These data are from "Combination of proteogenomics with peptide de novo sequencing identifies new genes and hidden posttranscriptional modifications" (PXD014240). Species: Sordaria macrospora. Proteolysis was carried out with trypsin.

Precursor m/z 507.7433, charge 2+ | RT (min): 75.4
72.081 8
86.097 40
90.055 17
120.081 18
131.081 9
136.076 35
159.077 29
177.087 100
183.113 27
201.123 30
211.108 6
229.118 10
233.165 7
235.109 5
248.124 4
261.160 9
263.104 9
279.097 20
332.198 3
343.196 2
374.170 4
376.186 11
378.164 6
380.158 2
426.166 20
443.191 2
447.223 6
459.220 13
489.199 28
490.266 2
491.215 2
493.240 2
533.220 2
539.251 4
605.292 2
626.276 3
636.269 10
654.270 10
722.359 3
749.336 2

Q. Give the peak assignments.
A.
  90.055 y1+
  177.087 y2+
  248.124 y3+
  229.118 b2+
  654.270 b5+
  159.077 y2-H2O+
  343.196 y4-H2O+
  490.266 y5-H2O+
  605.292 y6-H2O+
  211.108 b2-H2O+
  374.170 b3-H2O+
  489.199 b4-H2O+
  636.269 b5-H2O+
  201.123 a2+
  233.165 internal FL-CO
  235.109 internal DF-CO
  261.160 internal FL
  263.104 internal DF
  279.097 internal YD
  332.198 internal FLA
  376.186 internal DFL
  378.164 internal VYD
  426.166 internal YDF
  447.223 internal DFLA
  539.251 internal YDFL
  72.081 imm(V)
  86.097 imm(L/I)
  120.081 imm(F)
  136.076 imm(Y)

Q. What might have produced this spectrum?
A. EVYDFLASA
P(correct): 99%
Could also be: none found

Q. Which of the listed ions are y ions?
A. y1, y2 and y3.

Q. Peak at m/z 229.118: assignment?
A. m/z 229.118 is b2+: the first 2 residues (EV), charge 1+.

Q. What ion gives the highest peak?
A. m/z 177.087 is labelled y2+, which refers to the last 2 residues (SA), charge 1+.

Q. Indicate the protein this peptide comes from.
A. Aconitate hydratase, mitochondrial (SMACR_03518, A0A8S9A201), residues 153 to 161.